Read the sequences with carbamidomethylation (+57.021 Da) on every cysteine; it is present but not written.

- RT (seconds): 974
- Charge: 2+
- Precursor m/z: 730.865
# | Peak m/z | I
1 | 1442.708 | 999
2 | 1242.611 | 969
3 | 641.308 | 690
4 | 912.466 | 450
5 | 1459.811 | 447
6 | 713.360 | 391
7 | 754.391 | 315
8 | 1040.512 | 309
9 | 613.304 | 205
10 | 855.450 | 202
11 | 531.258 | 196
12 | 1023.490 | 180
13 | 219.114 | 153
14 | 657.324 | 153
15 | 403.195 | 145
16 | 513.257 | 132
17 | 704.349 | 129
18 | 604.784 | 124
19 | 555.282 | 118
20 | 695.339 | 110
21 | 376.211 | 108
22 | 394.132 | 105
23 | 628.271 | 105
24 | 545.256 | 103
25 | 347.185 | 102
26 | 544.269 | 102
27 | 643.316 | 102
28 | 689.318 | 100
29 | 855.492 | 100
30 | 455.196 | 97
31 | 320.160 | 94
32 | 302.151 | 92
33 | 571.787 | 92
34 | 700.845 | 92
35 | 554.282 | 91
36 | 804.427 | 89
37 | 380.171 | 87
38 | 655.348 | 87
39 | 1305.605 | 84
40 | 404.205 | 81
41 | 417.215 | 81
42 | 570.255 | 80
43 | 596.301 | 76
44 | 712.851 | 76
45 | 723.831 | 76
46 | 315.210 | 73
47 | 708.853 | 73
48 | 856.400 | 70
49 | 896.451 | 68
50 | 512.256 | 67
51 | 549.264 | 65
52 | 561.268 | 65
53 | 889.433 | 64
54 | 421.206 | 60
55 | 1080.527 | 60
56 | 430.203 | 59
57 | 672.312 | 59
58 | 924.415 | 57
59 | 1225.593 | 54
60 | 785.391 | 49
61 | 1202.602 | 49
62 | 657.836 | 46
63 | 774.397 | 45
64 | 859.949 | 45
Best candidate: FATTQGTLSHANGR [0.99]
Chemical formula: C61H97N21O21
Intensity explained: 48%
Bond coverage: 10 of 13
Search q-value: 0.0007
Taxon: Flavobacterium johnsoniae
Explained peaks: {"b2+": 219.114, "b3-H2O+": 302.151, "b3+": 320.160, "b4-H2O+": 403.195, "y4+": 417.215, "b4+": 421.206, "y10-NH3++": 512.256, "b5-H2O+": 531.258, "b5+": 549.264, "y5+": 554.282, "y12-NH3++": 613.304, "y6+": 641.308, "y13++": 657.324, "b7-H2O+": 689.318, "y7+": 754.391, "y8+": 855.450, "b9-H2O+": 889.433, "y9+": 912.466, "y10-NH3+": 1023.490, "y10+": 1040.512, "y12-NH3+": 1225.593, "y12+": 1242.611}

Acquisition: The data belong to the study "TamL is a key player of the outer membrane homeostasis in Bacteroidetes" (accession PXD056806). The sample was obtained from Flavobacterium johnsoniae. Experimental condition: medium: CYE medium. Enzymatic digestion was performed using trypsin. The experiment used timsTOF Pro as its mass spectrometer.